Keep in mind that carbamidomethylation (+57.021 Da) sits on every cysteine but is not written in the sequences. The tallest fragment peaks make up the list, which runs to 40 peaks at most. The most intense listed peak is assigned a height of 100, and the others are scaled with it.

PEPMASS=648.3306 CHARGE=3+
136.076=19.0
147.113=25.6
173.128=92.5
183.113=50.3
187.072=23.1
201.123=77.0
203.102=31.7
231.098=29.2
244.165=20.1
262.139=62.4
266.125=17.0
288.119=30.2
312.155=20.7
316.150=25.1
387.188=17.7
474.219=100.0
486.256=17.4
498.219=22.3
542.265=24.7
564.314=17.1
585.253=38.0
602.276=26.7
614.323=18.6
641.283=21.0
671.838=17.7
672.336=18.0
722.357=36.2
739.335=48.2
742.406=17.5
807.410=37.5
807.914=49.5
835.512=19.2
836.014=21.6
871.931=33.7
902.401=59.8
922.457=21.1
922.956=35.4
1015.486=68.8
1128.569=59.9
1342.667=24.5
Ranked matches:
  VTEGLTDVILYHQPDDK (confidence 99%)
Formula: C86H135N21O30; Monoisotopic mass: 1941.9684 Da; Precursor mass error: +0.8 ppm; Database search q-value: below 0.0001; Source protein: Heterogeneous nuclear ribonucleoprotein Q (Syncrip, Q7TMK9)
What each peak is:
y4: 474.219
a2: 173.128
b2: 201.123
y8: 1015.486
y2: 262.139
y9: 1128.569
y7: 902.401
b2-H2O: 183.113
y14++ M+1: 807.914
y6: 739.335
y5-NH3: 585.253
y14++: 807.410
y12++: 722.357
y16++ M+1: 922.956
y15++: 871.931
int. TE-CO: 203.102
int. TEG: 288.119
int. TE: 231.098
y5: 602.276
y1: 147.113
int. TDV: 316.150
y11: 1342.667
int. EG: 187.072
y16++: 922.457
b3-H2O: 312.155
immonium Y: 136.076
y10++: 614.323
y11++ M+1: 672.336
y11++: 671.838
b4: 387.188
int. HQ: 266.125

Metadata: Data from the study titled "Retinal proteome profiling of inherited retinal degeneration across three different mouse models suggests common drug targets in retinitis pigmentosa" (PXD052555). The sample is from Mus musculus. Retinal proteomes of inherited retinal degeneration mouse models were compared with age- and sex-matched wild-type mice to find shared disease pathways and possible drug targets in retinitis pigmentosa. This set holds the rd10 cohort reared in darkness to postnatal day 28, then moved to cyclic light and sampled at postnatal day 38, with 6 rd10 and 6 wild-type retinas analysed by data-dependent acquisition. Enzyme: trypsin. Fragment spectra were generated by HCD and measured on Q Exactive.